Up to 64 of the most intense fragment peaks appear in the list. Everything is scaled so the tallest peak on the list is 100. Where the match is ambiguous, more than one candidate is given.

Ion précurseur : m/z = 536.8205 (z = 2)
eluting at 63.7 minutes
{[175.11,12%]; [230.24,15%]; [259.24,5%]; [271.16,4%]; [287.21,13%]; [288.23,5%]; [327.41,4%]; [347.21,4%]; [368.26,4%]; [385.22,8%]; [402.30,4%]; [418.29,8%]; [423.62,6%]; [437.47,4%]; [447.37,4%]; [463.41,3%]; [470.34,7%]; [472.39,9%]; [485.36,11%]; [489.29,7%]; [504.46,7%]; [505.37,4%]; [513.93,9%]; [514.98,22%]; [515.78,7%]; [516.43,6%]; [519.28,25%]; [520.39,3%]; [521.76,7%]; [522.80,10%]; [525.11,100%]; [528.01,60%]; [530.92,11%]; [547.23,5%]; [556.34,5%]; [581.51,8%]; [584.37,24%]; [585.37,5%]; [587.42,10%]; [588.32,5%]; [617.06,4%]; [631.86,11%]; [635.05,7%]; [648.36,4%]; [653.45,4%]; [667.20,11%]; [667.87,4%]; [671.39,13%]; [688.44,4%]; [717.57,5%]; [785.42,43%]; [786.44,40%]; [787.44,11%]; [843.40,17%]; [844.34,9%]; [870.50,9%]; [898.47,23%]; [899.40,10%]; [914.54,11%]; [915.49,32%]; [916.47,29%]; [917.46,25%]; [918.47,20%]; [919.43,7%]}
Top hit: [+229.1629]-GPTVSNIR
Posterior probability: 0.99
Mods: a TMT 6/10/11-plex tag on the N-terminus | Molecular formula: C43[13C]4H82N13[15N]O14 | Cleavages seen: 6 of 7 | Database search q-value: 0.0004 | From protein: Ribosome production factor 2 homolog (RPF2, Q9H7B2) | Protein positions: 169-176 | Species: Homo sapiens | Order not shown by the fragments: P2-T3
Assignments: y1 175.11, a1 259.24, y2-NH3 271.16, b1 287.21, y2 288.23, y3-NH3 385.22, y3 402.30, b3 485.36, y4 489.29, precursor-H2O 2+ 528.01, a4 556.34, b4 584.37, b4 M+1 585.37, b5-H2O 653.45, b5 671.39, b6 785.42, y7 786.44, y7 M+1 787.44, a7 870.50, b7 898.47, b7 M+1 899.40

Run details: The origin of the sample is Homo sapiens. Conditions of this sample: strain: OCI-AML3; material: cells. The enzyme used for digestion was trypsin. Fragmentation used: CID. Expect fragment mass errors of up to 0.5 m/z.